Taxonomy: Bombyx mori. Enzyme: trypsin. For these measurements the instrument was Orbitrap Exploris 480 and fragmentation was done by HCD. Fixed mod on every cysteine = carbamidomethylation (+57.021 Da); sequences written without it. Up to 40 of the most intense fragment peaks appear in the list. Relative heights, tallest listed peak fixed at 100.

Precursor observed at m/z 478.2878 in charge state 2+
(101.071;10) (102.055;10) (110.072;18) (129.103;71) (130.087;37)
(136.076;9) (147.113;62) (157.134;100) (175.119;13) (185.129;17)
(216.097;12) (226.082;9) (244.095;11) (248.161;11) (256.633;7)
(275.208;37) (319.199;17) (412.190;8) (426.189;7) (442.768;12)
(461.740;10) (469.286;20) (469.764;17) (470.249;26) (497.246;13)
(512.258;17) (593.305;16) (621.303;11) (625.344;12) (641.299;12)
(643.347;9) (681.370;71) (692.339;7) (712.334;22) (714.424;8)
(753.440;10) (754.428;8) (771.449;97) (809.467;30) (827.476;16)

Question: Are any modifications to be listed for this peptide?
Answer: Modifications to report: none.

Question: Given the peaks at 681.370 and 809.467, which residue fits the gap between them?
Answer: The spacing of 128.097 matches lysine (K), whose residue mass is 128.095.

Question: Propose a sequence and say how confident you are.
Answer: AIGARPDKK
Posterior probability: 99%

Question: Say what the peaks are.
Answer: 129.10 (y(1)-H2O), 130.09 (y(1)-NH3), 147.11 (y(1)), 157.13 (a(2)), 185.13 (b(2)), 275.21 (y(2)), 442.77 (y(8)^2), 469.29 (b(5)), 681.37 (b(7)), 714.42 (y(6)), 753.44 (y(7)-H2O), 754.43 (y(7)-NH3), 771.45 (y(7)), 809.47 (b(8))

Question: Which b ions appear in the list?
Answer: b2, b5, b7 and b8.

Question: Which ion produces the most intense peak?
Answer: m/z: 157.134 | Ion: a(2) | Description: the first 2 residues (AI), charge 1+, minus CO

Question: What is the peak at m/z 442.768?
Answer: Peak m/z 442.768 -> y(8)^2: the last 8 residues (IGARPDKK), charge 2+.